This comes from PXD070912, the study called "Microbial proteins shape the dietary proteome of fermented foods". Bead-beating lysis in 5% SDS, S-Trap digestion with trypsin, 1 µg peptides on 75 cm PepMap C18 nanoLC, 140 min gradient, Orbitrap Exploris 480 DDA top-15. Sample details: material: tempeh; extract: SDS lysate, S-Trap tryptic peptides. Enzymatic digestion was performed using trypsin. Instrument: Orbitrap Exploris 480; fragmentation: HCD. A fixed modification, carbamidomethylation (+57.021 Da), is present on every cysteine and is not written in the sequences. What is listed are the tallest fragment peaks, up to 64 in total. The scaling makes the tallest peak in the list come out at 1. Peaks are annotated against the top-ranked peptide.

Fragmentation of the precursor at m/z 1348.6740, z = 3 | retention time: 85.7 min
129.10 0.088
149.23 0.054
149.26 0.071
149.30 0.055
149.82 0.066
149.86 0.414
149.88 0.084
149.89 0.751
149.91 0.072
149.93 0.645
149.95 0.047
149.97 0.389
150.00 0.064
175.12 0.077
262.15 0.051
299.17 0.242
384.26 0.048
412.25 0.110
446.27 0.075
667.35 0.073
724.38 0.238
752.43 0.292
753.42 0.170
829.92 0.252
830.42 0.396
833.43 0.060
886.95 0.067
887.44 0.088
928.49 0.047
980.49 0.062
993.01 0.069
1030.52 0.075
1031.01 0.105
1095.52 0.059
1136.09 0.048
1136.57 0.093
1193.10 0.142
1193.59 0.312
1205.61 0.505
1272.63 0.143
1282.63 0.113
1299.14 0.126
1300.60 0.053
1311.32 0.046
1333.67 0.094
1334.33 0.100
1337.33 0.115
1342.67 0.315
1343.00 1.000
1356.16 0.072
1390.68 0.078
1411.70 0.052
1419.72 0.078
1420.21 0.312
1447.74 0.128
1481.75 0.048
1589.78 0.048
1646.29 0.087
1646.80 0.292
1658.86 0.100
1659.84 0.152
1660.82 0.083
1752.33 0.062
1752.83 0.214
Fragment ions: 175.12 (y1+ +R); 262.15 (y2+ +S); 446.27 (y4+ +AL); 833.43 (y8+); 1205.61 (y11+ +PFQ); 667.35 (y12++ +K); 1447.74 (y13+ +N); 724.38 (y13++); 1659.84 (y15+ +PN[Deamidated]); 830.42 (y15++); 887.44 (y16++ +N); 980.49 (y17++ +W); 1031.01 (y18++ +T); 1095.52 (y19++ +E); 1282.63 (y23++); 1390.68 (y25++ +SE); 1589.78 (y28++ +RIE); 1646.80 (y29++ +N); 1752.83 (y31++ +PD); 299.17 (b3+ +LNA); 412.25 (b4+ +L); 752.43 (b7+ +KPD); 1136.09 (b20++); 1193.10 (b21++ +N); 1299.14 (b23++ +PN[Deamidated]); 1356.16 (b24++ +N); 1420.21 (b25++ +K); 1411.70 (b25-NH3++); 384.26 (a4+); 1342.67 (precursor-H2O+++); 1343.00 (precursor-NH3+++); 1193.59 (b21++ M+1)
Rank 1: LNALKPDNRIESEGGFIETWNPN[Deamidated]NKPFQCAGVALSR
Estimated confidence: high
Elemental formula: C177H275N51O56S | Calculated mass: 4042.9959 Da | Precursor error: +1.0 ppm | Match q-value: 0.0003 | Order not shown by the fragments: L1-A3, P6-D7, R9-E11, S12-E13, G14-I17, P22-N23, P26-Q28, C29-V32, A33-L34